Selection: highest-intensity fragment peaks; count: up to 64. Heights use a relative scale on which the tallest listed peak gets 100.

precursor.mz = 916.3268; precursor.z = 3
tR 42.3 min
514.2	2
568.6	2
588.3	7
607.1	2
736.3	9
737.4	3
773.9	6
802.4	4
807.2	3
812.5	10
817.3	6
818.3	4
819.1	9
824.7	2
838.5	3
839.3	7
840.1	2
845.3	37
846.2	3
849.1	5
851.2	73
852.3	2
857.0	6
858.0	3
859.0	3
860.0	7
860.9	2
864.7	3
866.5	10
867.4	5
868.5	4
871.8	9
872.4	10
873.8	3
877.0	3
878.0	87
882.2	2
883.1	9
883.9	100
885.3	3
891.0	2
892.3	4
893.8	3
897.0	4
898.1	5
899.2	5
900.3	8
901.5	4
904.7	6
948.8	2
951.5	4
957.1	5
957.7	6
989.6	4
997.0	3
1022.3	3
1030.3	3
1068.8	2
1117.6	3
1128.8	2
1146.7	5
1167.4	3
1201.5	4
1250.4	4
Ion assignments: 736.3: y6; 1030.3: y8; 514.2: b5; 1201.5: b20-H3PO4++; 883.9: precursor-H3PO4+++; 737.4: y6 M+1
Best hit: KNDGVKES[+79.9663]S[+79.9663]ES[+79.9663]TNTT[+79.9663]IEDEDTK
Confidence: very low
Could also be: KNDGVKES[+79.9663]S[+79.9663]ES[+79.9663]TNT[+79.9663]TIEDEDTK, very low; KNDGVKES[+79.9663]S[+79.9663]EST[+79.9663]NTT[+79.9663]IEDEDTK, very low; KNDGVKES[+79.9663]S[+79.9663]ES[+79.9663]T[+79.9663]NTTIEDEDTK, very low

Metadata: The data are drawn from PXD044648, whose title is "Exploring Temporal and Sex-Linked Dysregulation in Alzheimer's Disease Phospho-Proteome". The sample comes from Mus musculus. Sample conditions: material: hippocampus; time: 9 months of age; extract: TiO2-enriched phosphopeptides. The proteins underwent trypsin digestion. Peptides were fragmented with CID and the spectra were recorded on LTQ Orbitrap Elite. Fragment m/z values are accurate only to about 0.5.